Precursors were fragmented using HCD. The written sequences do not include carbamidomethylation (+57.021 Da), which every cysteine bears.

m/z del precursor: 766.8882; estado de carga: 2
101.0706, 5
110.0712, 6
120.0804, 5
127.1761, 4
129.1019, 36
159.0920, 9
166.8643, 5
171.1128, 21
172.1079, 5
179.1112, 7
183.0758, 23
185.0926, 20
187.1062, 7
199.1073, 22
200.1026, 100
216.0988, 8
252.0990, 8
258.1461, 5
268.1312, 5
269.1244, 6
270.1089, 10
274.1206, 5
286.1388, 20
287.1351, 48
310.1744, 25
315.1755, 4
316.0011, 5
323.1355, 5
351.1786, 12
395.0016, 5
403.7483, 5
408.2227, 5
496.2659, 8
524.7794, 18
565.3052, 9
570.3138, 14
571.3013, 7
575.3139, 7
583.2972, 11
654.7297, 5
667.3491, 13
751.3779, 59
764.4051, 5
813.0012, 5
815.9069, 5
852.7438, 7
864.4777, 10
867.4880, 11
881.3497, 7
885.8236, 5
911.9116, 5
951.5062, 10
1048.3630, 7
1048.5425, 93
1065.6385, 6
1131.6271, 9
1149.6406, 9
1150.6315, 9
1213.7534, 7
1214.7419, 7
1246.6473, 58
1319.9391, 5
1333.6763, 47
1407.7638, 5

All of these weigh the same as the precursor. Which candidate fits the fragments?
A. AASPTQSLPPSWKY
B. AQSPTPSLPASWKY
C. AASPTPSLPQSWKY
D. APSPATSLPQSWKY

Candidate B, AQSPTPSLPASWKY.

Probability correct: 0.99
Fragment assignments: 101.0706 = imm. Q, 159.0920 = imm. W, 171.1128 = internal PT-CO, 172.1079 = a2, 183.0758 = b2-NH3, 185.0926 = internal SP, 199.1073 = internal PT, 200.1026 = b2, 216.0988 = internal QS, 268.1312 = internal SPT-H2O, 269.1244 = b3-H2O, 270.1089 = b3-NH3, 274.1206 = internal SW, 286.1388 = internal SPT, 287.1351 = b3, 310.1744 = y2, 524.7794 = y9^2, 583.2972 = y4, 667.3491 = y12^2, 751.3779 = y6, 764.4051 = b8-H2O, 864.4777 = y7, 951.5062 = y8, 1048.5425 = y9, 1246.6473 = y11, 1333.6763 = y12